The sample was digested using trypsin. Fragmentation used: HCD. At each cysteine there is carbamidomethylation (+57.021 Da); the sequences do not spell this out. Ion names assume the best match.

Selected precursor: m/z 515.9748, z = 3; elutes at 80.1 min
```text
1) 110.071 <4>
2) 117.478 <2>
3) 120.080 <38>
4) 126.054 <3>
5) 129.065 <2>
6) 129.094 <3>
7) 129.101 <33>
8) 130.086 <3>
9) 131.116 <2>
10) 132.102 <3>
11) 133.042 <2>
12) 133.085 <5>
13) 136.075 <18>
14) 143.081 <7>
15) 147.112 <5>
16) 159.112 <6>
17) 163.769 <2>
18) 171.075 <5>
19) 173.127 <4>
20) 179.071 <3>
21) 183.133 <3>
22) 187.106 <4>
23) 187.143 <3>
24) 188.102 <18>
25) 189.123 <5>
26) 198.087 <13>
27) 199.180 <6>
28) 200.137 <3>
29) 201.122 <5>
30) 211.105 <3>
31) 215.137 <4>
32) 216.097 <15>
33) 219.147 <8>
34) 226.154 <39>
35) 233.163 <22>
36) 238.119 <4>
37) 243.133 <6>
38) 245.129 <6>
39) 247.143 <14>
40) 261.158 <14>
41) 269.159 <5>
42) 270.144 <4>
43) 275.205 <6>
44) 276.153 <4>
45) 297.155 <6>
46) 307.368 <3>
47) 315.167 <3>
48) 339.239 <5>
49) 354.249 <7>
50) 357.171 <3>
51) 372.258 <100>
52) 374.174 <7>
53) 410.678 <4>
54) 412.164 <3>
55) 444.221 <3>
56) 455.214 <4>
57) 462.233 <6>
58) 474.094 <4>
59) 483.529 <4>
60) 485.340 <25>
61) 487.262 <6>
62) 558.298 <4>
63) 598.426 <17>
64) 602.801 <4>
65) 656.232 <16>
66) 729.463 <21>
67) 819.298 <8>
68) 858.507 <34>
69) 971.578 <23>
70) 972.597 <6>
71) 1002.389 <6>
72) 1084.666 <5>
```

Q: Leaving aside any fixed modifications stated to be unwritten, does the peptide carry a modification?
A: No, none.

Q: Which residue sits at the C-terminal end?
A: Lysine, K.

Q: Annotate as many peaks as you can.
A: 147.11 [y1 +K], 275.21 [y2 +K], 372.26 [y3 +P], 485.34 [y4 +L], 598.43 [y5 +L], 729.46 [y6 +M], 858.51 [y7 +E], 971.58 [y8 +I], 1084.67 [y9 +L], 216.10 [b2 +NT], 315.17 [b3 +V], 462.23 [b4 +F], 129.10 [y1-H2O], 130.09 [y1-NH3], 354.25 [y3-H2O], 198.09 [b2-H2O], 297.16 [b3-H2O], 444.22 [b4-H2O], 558.30 [b5-NH3], 188.10 [a2], 173.13 [int. TV-CO], 201.12 [int. TV], 215.14 [int. IE-CO], 219.15 [int. VF-CO], 226.15 [int. PK], 233.16 [int. FL-CO], 243.13 [int. IE], 245.13 [int. ML], 247.14 [int. VF], 261.16 [int. FL], 339.24 [int. LPK], 374.17 [int. IEM], 120.08 [immonium F]

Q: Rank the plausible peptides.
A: {"NTVFLIEMLLPKK": "near certain"}

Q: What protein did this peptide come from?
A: Diamine oxidase [copper-containing] (AOC1, P19801), residues 67 to 79.

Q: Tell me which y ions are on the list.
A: y1, y2, y3, y4, y5, y6, y7, y8 and y9.